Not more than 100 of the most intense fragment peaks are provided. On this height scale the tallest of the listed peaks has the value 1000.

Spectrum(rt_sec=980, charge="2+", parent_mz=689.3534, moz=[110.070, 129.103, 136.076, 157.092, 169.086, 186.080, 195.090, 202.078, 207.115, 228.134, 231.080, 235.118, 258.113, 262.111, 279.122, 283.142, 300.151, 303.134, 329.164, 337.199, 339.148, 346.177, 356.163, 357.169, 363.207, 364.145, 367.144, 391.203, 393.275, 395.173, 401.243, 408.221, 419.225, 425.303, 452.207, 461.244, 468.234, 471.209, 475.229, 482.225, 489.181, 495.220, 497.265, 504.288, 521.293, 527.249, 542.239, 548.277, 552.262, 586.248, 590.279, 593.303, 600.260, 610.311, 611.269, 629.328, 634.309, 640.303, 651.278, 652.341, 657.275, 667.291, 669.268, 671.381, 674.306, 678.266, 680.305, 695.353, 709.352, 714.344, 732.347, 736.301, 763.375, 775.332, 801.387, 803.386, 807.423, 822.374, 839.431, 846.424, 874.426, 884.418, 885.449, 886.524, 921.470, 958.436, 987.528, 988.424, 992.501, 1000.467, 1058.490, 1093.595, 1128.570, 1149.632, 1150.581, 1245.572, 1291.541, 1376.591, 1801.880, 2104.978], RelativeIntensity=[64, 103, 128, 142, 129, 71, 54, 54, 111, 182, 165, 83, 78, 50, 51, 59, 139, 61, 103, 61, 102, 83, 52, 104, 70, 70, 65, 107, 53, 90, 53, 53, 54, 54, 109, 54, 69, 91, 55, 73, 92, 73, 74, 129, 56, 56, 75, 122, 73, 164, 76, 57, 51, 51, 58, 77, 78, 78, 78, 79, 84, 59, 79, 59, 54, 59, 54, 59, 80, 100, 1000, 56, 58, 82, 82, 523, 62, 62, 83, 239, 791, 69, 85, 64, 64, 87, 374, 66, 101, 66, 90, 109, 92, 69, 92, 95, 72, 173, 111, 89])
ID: GVAYIAAPSGSAADK (confidence 99%)
Elemental formula: C60H96N16O21; Calculated monoisotopic mass: 1376.6936 Da; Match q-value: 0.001; From protein: Bifunctional purine biosynthesis protein ATIC (ATIC, P31939); Order not fixed by the main ion series: G1-V2, P8-S9, G10-K15
Matched peaks: 129.103 a2 | 136.076 imm. Y | 157.092 b2 | 228.134 b3 | 258.113 internal-AAD | 303.134 internal-SGSA | 363.207 a4 | 391.203 b4 | 419.225 internal-AYIA | 504.288 b5 | 548.277 y6 | 652.341 y14-17^2 | 714.344 y8-18 | 732.347 y8 | 803.386 y9 | 874.426 y10 | 987.528 y11 | 1150.581 y12

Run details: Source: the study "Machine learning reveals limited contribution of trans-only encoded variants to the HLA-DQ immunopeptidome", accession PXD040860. Source organism: Homo sapiens. Was there a digestion step? No, the peptides were measured without protease treatment. Measured on TripleTOF 5600.